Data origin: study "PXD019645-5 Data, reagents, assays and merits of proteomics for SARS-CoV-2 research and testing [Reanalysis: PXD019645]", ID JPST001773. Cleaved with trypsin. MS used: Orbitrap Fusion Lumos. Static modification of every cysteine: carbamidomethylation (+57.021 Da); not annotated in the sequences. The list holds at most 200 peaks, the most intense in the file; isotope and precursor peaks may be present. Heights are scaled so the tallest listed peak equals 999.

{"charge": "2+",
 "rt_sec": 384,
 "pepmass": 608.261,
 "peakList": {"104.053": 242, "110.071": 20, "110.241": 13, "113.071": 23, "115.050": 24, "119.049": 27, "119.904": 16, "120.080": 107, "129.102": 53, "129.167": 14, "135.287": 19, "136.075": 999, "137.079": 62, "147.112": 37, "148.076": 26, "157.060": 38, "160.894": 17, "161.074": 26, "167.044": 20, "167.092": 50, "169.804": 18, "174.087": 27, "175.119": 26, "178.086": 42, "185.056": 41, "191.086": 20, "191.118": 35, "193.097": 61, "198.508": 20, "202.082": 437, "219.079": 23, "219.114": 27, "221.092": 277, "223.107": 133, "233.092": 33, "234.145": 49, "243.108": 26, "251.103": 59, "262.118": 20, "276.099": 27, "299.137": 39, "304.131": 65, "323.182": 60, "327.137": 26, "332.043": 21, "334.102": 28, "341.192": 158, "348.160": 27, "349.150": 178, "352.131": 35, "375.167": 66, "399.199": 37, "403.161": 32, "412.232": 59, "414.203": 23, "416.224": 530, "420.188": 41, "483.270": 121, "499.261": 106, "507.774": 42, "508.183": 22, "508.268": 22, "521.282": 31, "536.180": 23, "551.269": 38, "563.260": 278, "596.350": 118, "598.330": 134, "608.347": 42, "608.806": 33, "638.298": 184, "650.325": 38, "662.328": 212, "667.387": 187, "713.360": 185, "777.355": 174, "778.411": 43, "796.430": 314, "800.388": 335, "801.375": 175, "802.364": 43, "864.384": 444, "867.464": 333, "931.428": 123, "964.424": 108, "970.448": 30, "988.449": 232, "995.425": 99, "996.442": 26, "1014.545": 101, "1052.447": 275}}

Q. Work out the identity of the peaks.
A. 175.12 is y1+ +R, 416.22 is y4+ +PSG, 563.26 is y5+ +M(ox), 662.33 is y6+ +V, 777.36 is y7+ +D, 864.38 is y8+ +S, 995.43 is y9+ +M, 1052.45 is y10+ +G, 221.09 is b2+ +YG, 352.13 is b3+ +M, 399.20 is y4-NH3+, 499.26 is y5-CH4SO+, 598.33 is y6-CH4SO+, 713.36 is y7-CH4SO+, 800.39 is y8-CH4SO+, 931.43 is y9-CH4SO+, 988.45 is y10-CH4SO+, 536.18 is b5-H2O+, 193.10 is a2+, 191.09 is internal MS-CO, 219.08 is internal MS, 276.10 is internal GMS, 104.05 is imm M, 136.08 is imm Y, 137.08 is imm Y M+1

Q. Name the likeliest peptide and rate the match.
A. YGMSDVM(ox)PSGR
P(correct): 0.99
Other candidates: nothing close

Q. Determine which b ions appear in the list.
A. b2 and b3.

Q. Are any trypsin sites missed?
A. No missed sites.